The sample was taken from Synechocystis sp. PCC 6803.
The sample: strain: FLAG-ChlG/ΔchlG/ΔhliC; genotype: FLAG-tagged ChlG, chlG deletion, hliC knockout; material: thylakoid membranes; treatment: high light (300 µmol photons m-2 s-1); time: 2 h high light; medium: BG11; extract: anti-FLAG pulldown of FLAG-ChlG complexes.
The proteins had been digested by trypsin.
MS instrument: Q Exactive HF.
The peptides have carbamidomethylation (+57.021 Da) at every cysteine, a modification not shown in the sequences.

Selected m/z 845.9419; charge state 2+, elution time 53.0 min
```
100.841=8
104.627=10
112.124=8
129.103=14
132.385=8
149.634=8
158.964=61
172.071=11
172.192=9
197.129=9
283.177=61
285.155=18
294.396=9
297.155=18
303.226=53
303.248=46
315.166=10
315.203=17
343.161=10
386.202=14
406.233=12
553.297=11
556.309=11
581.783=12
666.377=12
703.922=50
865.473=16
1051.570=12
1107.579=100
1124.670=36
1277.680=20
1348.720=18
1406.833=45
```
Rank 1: GDGIAGIGGQAQLFTSAK
Assignment confidence: 90%
Modifications: none; Chemical formula: C73H119N21O25; Calculated monoisotopic mass: 1689.8686 Da; Error: +0.4 ppm; Matched intensity: 32%; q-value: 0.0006; Protein's organism: Synechocystis sp.; Neutral mass: 1689.869 Da; Stretches of unproven order: G1-I4, G6-I7, G8-Q10, A11-Q12, T15-K18
Matched peaks: {"406.233": "y4", "553.297": "y5", "666.377": "y6", "865.473": "y8", "1107.579": "y11", "1277.680": "y13", "1348.720": "y14", "343.161": "b4", "129.103": "y1-H2O", "315.166": "a4", "285.155": "internal GIGG"}